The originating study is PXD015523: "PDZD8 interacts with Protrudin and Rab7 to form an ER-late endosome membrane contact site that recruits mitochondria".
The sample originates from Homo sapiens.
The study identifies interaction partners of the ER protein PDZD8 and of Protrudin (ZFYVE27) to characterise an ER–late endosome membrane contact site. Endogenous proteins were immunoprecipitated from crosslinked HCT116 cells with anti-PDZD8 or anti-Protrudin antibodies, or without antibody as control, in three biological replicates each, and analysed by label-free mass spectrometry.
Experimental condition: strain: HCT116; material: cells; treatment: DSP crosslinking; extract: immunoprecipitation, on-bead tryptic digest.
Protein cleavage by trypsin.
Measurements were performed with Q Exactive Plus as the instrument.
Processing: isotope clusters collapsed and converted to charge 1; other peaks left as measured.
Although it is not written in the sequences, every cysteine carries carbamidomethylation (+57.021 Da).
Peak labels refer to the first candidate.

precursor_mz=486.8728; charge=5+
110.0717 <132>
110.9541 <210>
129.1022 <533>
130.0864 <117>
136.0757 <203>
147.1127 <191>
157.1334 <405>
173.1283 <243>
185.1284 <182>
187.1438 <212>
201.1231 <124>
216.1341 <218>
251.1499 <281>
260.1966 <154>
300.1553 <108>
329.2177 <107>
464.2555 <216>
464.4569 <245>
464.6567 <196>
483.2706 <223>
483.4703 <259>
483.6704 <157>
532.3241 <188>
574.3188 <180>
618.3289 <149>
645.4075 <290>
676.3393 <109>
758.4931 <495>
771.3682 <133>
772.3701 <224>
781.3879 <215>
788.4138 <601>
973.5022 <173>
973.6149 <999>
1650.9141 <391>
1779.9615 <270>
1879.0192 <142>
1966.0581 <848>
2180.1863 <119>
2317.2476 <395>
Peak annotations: {"y1 +K": 147.1127, "y2 +L": 260.1966, "y13": 1650.9141, "y14 +E": 1779.9615, "y15 +V": 1879.0192, "y16 +S": 1966.0581, "y18 +TL": 2180.1863, "y19 +H": 2317.2476, "y19^5": 464.2555, "b2 +LH": 251.1499, "y1-H2O": 129.1022, "y1-NH3": 130.0864, "prec-H2O^5": 483.2706, "prec-NH3^5": 483.4703, "H immonium": 110.0717, "y19^5 isotope": 464.4569, "y19^5 2nd isotope": 464.6567, "prec-NH3^5 isotope": 483.6704}
Peptide matches:
- LHTLSVEHQREELKEELVLK [probable]
Molecular formula: C107H180N30O34
Calculated monoisotopic mass: 2429.3278 Da
Mass error: -0.1 ppm
Share of listed intensity explained: 46%
Bonds covered: 8 of 19
From protein: Transport and Golgi organization protein 1 homolog (MIA3, Q5JRA6)
Species: Homo sapiens
Precursor neutral mass: 2429.328 Da
Stretches of unproven order: T3-L4, H8-V18